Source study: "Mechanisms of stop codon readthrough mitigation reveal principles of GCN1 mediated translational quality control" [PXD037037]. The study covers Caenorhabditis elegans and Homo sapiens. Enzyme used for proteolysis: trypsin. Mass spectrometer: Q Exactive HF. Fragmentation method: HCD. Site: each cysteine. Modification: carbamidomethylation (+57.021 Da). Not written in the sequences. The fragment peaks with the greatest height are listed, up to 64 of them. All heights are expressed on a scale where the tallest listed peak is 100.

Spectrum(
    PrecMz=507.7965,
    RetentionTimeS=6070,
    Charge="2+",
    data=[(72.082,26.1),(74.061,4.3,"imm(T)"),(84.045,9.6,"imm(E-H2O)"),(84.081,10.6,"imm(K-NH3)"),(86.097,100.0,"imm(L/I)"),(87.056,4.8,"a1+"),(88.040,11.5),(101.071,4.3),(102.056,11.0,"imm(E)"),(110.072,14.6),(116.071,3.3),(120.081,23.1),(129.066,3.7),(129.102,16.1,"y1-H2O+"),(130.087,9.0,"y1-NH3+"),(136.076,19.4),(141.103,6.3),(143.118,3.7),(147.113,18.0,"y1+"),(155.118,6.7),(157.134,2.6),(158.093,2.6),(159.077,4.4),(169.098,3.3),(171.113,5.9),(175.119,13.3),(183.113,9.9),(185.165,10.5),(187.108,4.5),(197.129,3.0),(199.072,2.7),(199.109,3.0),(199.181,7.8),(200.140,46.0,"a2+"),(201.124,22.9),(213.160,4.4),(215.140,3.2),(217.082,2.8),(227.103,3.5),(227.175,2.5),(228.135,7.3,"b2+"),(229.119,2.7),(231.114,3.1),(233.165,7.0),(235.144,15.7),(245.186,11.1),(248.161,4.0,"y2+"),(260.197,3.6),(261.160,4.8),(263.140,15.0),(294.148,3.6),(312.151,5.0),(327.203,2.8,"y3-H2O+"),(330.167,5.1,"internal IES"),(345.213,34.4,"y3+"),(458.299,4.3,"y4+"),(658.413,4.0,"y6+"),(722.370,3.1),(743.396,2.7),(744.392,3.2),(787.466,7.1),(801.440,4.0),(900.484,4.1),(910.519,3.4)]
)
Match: NIESLLPTK, confident, 99%
Modified residues: none | Calculated monoisotopic mass: 1013.5757 Da | Precursor mass error: +2.7 ppm | Bond coverage: 6 of 8 | Species: Caenorhabditis elegans | Order not shown by the fragments: N1-I2, S4-L5